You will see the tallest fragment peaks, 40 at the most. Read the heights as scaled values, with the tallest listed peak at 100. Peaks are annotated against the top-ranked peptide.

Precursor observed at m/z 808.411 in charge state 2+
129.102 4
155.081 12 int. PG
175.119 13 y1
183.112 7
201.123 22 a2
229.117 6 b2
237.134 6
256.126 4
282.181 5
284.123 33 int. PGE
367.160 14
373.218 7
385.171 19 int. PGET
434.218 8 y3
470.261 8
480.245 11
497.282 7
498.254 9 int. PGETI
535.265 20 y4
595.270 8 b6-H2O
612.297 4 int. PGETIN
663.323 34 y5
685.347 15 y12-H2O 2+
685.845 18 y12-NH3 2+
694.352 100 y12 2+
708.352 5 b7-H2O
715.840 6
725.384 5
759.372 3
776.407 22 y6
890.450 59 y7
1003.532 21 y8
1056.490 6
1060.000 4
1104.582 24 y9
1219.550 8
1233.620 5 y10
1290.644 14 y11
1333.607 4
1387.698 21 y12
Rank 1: EVPGETINLQTC(+57.02)VR (99%)
Mods: carbamidomethylation on C12; Chemical formula: C67H114N20O24S; Share of listed intensity explained: 82%; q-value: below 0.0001; From protein: Chitin-binding type-2 domain-containing protein (100120933, A0A7M7QHH9); Species: Nasonia vitripennis; Order taken from the database: E1-V2, C12-V13

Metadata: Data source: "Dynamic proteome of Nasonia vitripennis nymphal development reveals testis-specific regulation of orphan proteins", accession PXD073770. The biological source of the sample is Nasonia vitripennis. Protein digestion was performed with trypsin. Analysis was carried out on Q Exactive HF.